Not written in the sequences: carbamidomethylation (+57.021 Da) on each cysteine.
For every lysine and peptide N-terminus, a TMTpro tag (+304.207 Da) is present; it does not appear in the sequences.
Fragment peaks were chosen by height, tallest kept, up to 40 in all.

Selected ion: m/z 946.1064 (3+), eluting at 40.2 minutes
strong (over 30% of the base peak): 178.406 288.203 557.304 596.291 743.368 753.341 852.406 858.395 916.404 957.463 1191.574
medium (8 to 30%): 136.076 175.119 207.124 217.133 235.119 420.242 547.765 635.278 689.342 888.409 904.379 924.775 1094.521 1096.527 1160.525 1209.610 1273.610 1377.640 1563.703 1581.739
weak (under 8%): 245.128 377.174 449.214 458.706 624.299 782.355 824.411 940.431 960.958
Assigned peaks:
- Imm-Y, 136.076
- y1, 175.119
- PH-CO internal, 207.124
- PF-CO internal, 217.133
- PH internal, 235.119
- PF internal, 245.128
- y2, 288.203
- b1, 420.242
- PHVD internal, 449.214
- y10^2, 547.765
- y5, 557.304
- y11^2, 596.291
- b3, 624.299
- PHVDGE internal, 635.278
- b4-CH4SO, 689.342
- y7, 743.368
- b4, 753.341
- y15^2, 782.355
- b5-CH4SO, 852.406
- y8, 858.395
- a5, 888.409
- b5, 916.404
- prec-CH4SO^3, 924.775
- b14^2, 940.431
- y9, 957.463
- y18^2, 960.958
- y10, 1094.521
- b7-CH4SO, 1096.527
- b7, 1160.525
- y11, 1191.574
- b8-CH4SO, 1209.610
- b8, 1273.610
- y13, 1377.640
- y15, 1563.703
- b12-CH4SO, 1581.739
Interpretation: DGM[Oxidation]EYPFIGEGEPHVDGEPGDLR
Chance of being right: 99%
Also possible: none found
Modified residues: oxidation on M3 | Calculated mass: 2835.2982 Da | Mass error: -0.3 ppm | Intensity explained: 92% | Bonds covered: 15 of 22 | Measured neutral mass: 2835.297 Da | Stretches of unproven order: G2-M3, P6-F7, G9-E10, G11-E12, G17-E18, P19-D21

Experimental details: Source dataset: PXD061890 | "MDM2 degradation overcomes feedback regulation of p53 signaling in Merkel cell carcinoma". Species sampled: Homo sapiens. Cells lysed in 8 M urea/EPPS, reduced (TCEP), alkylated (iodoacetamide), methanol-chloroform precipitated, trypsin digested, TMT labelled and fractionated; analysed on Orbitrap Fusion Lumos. Proteolysis was carried out with trypsin. The measurements used Orbitrap Fusion Lumos as the mass spectrometer and HCD for fragmentation.